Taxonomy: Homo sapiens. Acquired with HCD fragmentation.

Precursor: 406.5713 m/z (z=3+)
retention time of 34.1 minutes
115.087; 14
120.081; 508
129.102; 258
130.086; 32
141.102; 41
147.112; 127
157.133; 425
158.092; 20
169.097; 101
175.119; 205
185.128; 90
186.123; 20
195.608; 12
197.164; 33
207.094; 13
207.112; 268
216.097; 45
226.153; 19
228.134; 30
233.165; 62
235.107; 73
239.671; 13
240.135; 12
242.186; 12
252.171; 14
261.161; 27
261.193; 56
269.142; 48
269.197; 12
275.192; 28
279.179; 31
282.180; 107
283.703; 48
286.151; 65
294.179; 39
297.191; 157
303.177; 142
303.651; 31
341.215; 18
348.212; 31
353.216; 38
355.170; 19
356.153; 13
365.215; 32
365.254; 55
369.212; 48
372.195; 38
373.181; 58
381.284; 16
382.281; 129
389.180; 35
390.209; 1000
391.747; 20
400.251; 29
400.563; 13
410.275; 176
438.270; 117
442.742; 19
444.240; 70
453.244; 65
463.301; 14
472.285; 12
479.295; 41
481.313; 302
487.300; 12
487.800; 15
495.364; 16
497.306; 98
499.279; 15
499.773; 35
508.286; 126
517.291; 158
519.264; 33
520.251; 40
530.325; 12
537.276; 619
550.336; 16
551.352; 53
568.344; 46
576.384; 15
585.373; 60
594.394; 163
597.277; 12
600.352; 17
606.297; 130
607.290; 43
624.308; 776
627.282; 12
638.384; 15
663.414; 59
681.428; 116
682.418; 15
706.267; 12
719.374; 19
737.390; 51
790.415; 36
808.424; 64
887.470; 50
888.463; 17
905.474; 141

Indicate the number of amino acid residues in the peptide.
Length: 11 residues.

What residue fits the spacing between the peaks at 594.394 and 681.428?
The observed gap, 87.034, agrees with the residue mass of serine (S), 87.032.

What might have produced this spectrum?
AIKPALSFSQR (99%)

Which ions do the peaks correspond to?
390.21 -> y3, 624.31 -> y5, 537.28 -> y4, 120.08 -> immonium F, 157.13 -> a2, 481.31 -> b5, 207.11 -> int SF-CO, 175.12 -> y1, 410.28 -> b4, 594.39 -> b6, 517.29 -> y9^2, 297.19 -> int KPA, 303.18 -> y2, 905.47 -> y8, 606.30 -> y5-H2O, 382.28 -> a4, 508.29 -> y9-H2O^2, 681.43 -> b7, 282.18 -> int PAL, 169.10 -> int PA, 185.13 -> b2, 235.11 -> int SF, 444.24 -> y8-H2O^2, 286.15 -> y2-NH3, 453.24 -> y8^2, 808.42 -> y7, 663.41 -> b7-H2O, 373.18 -> y3-NH3, 737.39 -> y6, 887.47 -> y8-H2O, 369.21 -> int PALS, 269.14 -> y4^2, 216.10 -> int SQ, 141.10 -> int PA-CO, 520.25 -> y4-NH3, 372.20 -> y3-H2O, 790.42 -> y7-H2O, 519.26 -> y4-H2O, 303.65 -> y5-H2O^2, 158.09 -> y1-NH3, 719.37 -> y6-H2O, 226.15 -> int KP, 341.22 -> b7^2, 888.46 -> y8-NH3, 576.38 -> b6-H2O, 463.30 -> b5-H2O, 400.56 -> parent-H2O^3, 242.19 -> int IK, 195.61 -> y3^2

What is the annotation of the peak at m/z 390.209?
The annotation at m/z 390.209 is y3, which stands for the last 3 residues (SQR), charge 1+.

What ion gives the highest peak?
It is y3 at m/z 390.209: the last 3 residues (SQR), charge 1+.